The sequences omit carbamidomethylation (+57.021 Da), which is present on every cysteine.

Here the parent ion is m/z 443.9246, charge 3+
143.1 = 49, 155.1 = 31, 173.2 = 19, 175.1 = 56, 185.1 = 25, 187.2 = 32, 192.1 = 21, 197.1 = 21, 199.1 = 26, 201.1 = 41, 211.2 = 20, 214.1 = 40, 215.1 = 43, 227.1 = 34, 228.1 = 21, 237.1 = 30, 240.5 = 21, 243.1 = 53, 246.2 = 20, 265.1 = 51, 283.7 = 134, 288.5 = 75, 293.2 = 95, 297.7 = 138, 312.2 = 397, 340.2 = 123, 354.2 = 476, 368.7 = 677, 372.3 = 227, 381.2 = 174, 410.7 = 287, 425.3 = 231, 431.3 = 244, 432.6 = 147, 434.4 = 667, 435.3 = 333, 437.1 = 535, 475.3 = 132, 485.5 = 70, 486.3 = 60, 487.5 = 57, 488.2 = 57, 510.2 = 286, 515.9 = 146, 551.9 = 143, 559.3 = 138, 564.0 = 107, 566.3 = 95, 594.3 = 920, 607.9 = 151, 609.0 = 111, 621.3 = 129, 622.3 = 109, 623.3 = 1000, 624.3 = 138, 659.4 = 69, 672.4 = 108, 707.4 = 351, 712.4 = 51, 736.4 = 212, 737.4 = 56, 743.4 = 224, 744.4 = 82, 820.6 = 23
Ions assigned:
ion	m/z
y1	155.1
y3	381.2
y4	510.2
y5	623.3
y5++	312.2
y6	736.4
y6++	368.7
y7++	425.3
b5	594.3
b5++	297.7
b6	707.4
b6++	354.2
b7	820.6
b7++	410.7
b8++	475.3
y5 M+1	624.3
y6 M+1	737.4
Putative peptide: NK[Label:13C(6)15N(2)]ETLIIEPEK[Label:13C(6)15N(2)] [0.99]
Protein's organism: Homo sapiens

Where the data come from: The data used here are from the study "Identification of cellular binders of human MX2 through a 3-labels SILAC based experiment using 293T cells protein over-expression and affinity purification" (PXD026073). The biological material was derived from Homo sapiens. Conditions of this sample: strain: 293T; material: cell lysate; extract: streptavidin affinity purification. The digest was prepared with trypsin. Acquired on LTQ Orbitrap Velos. The fragment scans are low resolution (about ±0.5 m/z).